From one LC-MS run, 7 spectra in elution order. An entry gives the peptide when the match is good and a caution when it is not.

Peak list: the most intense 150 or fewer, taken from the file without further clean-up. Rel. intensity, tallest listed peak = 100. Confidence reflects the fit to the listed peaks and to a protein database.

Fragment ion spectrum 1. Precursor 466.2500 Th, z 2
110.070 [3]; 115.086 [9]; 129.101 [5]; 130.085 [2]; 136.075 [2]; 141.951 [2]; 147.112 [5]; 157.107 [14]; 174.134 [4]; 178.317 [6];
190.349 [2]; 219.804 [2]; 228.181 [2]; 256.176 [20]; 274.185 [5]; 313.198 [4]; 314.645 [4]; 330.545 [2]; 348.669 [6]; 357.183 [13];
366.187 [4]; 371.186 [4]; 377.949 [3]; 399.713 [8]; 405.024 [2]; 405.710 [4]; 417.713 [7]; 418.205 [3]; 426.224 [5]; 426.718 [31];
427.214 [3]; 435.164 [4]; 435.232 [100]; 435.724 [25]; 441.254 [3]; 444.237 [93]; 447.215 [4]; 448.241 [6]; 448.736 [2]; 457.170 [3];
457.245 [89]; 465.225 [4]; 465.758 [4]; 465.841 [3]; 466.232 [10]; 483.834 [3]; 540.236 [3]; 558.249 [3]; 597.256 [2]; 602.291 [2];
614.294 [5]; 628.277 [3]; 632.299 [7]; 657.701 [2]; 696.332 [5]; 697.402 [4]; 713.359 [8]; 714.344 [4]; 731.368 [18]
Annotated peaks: none made
Assignment: no confident match

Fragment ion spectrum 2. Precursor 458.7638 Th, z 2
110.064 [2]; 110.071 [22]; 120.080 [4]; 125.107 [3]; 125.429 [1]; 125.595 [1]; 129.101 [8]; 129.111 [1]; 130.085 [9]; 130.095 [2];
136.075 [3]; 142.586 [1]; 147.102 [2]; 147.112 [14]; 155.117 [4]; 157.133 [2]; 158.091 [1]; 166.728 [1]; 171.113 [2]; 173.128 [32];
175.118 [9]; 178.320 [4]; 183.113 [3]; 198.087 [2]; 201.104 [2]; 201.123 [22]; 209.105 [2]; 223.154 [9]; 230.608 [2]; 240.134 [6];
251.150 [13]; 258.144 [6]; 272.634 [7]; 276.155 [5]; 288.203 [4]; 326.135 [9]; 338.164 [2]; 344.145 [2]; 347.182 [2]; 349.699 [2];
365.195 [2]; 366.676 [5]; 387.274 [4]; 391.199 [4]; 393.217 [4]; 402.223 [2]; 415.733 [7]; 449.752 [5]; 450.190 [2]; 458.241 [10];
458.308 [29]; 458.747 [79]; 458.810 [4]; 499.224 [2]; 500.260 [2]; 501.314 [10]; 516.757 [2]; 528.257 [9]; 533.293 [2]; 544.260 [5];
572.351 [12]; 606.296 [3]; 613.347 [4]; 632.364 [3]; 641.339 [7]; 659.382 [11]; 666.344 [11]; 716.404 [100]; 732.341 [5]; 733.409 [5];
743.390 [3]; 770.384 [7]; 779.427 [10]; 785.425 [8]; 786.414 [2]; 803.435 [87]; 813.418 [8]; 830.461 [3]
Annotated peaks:
158.091 → y1-NH3
173.128 → a2
175.118 → y1
183.113 → b2-H2O
201.123 → b2
240.134 → b3-H2O
258.144 → b3
288.203 → y2
349.699 → y7-H2O^2+
387.274 → y3
393.217 → y8-H2O^2+
402.223 → y8^2+
501.314 → y4
572.351 → y5
659.382 → y6
716.404 → y7
785.425 → y8-H2O
786.414 → y8-NH3
803.435 → y8
Assignment: LSGSANVIR [99%]
Cleavages seen: 8 of 8
Likely interfering peptide: HLNYLEK (2+), giving y1 147.112, b2 251.150, y2 276.155, b3 365.195, b4 528.257, b5 641.339, y5 666.344, b6 770.384, y6 779.427

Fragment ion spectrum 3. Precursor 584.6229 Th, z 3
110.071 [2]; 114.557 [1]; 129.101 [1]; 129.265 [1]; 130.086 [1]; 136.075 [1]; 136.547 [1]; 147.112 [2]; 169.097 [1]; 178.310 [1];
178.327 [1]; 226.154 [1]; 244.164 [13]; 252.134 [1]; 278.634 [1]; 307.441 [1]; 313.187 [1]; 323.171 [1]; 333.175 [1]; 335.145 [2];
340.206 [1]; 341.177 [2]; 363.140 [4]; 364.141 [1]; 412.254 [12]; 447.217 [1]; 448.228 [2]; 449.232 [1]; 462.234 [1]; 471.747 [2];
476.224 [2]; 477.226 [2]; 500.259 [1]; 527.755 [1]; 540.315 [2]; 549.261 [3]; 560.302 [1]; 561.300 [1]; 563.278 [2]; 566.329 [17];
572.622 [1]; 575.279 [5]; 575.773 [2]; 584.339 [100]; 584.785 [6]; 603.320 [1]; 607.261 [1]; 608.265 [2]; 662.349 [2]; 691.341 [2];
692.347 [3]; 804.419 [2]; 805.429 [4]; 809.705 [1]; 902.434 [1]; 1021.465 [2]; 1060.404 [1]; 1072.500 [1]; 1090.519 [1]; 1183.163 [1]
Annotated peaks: none made
Assignment: unknown

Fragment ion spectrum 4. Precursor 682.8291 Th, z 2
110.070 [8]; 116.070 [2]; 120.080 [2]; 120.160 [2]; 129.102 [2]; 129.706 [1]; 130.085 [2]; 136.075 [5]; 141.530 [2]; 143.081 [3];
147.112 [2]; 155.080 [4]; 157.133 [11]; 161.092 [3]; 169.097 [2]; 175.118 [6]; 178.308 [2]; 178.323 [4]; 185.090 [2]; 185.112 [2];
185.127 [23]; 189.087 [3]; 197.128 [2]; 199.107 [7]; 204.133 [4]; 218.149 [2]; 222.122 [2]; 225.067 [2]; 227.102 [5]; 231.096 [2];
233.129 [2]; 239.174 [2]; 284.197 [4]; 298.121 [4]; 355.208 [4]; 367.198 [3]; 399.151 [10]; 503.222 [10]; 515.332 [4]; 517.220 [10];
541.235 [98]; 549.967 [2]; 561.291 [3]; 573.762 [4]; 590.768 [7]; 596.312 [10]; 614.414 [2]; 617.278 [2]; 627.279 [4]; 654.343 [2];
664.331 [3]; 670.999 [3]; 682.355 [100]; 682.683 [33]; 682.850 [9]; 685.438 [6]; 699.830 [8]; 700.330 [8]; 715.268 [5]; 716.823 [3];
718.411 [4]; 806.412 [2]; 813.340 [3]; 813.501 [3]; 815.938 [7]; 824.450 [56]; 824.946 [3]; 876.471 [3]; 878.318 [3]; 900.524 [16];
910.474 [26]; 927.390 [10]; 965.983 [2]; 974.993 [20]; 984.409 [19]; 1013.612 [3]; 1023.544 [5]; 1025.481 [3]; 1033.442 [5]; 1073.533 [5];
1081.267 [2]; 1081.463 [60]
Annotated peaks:
129.102 → y1-H2O
130.085 → y1-NH3
136.075 → Y immonium
147.112 → y1
155.080 → internal PG
157.133 → a2
185.127 → b2
197.128 → internal VP
204.133 → y2
284.197 → b3
367.198 → y3
541.235 → y11^2+
590.768 → y12^2+
627.279 → y5
813.340 → y7
927.390 → y9
984.409 → y10
1081.463 → y11
Assignment: ALVPGGGGEMEYGK [99%]
Cleavages seen: 9 of 13
Protein's organism: Rhodotorula toruloides

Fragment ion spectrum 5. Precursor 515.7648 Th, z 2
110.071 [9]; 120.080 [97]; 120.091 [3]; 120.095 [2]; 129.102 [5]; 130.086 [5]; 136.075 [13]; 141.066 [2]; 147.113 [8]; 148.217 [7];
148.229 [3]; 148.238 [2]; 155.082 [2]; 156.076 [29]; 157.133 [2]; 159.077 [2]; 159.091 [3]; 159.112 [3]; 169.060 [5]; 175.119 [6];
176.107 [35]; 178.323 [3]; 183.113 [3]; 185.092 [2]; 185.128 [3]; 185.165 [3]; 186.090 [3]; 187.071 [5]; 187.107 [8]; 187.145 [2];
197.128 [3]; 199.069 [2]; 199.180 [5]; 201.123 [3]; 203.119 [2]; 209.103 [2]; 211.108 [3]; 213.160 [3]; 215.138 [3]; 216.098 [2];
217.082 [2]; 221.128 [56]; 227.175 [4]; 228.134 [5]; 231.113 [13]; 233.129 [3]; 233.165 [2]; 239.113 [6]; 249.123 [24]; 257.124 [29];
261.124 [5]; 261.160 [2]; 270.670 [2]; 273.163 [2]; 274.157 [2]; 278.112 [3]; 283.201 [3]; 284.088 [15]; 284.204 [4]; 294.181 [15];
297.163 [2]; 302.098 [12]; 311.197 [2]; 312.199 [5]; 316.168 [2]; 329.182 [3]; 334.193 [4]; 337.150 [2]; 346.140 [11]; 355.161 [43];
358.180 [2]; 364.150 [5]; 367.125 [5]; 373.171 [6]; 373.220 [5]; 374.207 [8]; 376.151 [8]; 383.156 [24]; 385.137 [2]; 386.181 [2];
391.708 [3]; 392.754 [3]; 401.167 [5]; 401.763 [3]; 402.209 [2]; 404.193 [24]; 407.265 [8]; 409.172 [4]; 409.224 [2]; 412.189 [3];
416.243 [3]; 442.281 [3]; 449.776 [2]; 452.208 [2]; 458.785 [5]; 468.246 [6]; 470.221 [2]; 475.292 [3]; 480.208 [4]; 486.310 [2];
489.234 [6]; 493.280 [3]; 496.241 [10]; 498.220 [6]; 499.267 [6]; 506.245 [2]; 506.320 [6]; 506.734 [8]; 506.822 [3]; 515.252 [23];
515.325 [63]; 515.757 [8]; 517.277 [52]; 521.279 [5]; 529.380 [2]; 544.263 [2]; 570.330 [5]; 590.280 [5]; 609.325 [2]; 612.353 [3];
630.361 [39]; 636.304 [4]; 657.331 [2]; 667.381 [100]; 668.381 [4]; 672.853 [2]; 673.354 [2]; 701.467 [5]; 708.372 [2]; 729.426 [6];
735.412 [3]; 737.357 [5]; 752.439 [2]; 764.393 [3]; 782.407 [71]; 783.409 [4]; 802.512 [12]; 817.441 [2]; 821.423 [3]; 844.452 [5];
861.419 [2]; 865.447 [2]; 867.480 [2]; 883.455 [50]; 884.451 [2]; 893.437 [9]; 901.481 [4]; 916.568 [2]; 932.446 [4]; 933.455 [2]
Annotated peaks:
120.080 → F immonium
129.102 → y1-H2O
130.086 → y1-NH3
136.075 → Y immonium
147.113 → y1
217.082 → internal TD
221.128 → a2
231.113 → b2-H2O
233.129 → internal PY-CO
233.165 → internal LF-CO
249.123 → b2
261.124 → internal PY
261.160 → internal LF
294.181 → y2
334.193 → y5^2+
346.140 → b3-H2O
364.150 → b3
374.207 → internal PYL
376.151 → internal DPY
391.708 → y6^2+
407.265 → y3
489.234 → internal DPYL
521.279 → internal PYLF
570.330 → y4
667.381 → y5
668.381 → y5 isotope
737.357 → b6
764.393 → y6-H2O
782.407 → y6
783.409 → y6 isotope
865.447 → y7-H2O
883.455 → y7
884.451 → y7 isotope
Assignment: FTDPYLFK [98%]
Cleavages seen: 7 of 7

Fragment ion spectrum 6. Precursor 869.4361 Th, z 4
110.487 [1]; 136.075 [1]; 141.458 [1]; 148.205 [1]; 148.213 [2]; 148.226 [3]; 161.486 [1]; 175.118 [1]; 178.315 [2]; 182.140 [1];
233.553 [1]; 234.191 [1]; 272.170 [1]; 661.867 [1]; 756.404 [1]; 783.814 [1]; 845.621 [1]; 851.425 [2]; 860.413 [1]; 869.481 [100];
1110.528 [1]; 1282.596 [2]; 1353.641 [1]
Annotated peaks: none made
Assignment: unassigned

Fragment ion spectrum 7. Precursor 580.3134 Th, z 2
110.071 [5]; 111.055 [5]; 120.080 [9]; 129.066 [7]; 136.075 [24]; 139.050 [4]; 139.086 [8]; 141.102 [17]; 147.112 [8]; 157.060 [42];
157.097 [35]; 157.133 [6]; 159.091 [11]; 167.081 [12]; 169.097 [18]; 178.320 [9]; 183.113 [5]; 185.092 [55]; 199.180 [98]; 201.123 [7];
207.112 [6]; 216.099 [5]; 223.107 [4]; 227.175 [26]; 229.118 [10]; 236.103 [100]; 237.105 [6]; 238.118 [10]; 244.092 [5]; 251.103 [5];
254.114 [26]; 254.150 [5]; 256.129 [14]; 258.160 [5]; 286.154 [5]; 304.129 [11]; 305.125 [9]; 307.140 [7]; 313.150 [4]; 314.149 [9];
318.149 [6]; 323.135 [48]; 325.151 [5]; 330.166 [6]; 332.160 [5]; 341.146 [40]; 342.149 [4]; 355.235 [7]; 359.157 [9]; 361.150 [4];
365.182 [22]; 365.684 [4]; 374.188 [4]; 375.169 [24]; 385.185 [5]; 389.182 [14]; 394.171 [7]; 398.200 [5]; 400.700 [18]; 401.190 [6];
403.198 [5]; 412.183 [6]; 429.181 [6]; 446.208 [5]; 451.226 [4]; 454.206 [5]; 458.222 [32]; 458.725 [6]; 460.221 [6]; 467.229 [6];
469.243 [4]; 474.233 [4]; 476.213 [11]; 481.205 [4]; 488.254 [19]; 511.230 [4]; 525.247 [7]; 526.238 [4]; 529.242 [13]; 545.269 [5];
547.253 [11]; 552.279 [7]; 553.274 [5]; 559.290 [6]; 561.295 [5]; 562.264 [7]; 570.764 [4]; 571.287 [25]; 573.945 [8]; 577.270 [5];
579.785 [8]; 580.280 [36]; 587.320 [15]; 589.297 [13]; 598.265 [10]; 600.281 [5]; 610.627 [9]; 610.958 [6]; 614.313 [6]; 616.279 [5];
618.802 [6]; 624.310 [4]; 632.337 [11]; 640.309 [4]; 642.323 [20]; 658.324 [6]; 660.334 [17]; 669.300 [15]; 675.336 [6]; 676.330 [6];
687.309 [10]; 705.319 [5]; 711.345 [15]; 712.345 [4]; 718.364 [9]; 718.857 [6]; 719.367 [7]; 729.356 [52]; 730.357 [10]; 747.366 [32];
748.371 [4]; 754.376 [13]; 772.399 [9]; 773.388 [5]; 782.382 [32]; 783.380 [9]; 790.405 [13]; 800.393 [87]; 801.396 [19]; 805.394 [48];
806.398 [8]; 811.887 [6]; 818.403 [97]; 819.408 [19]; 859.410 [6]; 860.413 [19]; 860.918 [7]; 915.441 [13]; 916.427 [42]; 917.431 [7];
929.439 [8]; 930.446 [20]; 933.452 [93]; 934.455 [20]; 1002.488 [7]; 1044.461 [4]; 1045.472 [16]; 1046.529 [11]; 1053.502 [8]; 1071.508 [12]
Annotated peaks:
147.112 → y1
199.180 → a2
227.175 → b2
318.149 → internal SMV
355.235 → b3
375.169 → y2
403.198 → y6^2+
446.208 → internal QSMV
458.222 → y7-H2O^2+
458.725 → y7-H2O^2+ isotope
460.221 → internal IQSM
467.229 → y7^2+
488.254 → y3
587.320 → y4
718.364 → y5
719.367 → y5 isotope
805.394 → y6
806.398 → y6 isotope
915.441 → y7-H2O
916.427 → y7-NH3
917.431 → y7-NH3 isotope
933.452 → y7
934.455 → y7 isotope
1046.529 → y8
Assignment: LIQSMVIC[Nethylmaleimide]K [99%]
Cleavages seen: 8 of 8

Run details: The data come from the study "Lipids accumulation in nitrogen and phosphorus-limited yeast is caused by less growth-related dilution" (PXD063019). Species in the dataset: Yarrowia lipolytica and Rhodotorula toruloides. Protease for the digest: trypsin. MS/MS fragmentation: HCD.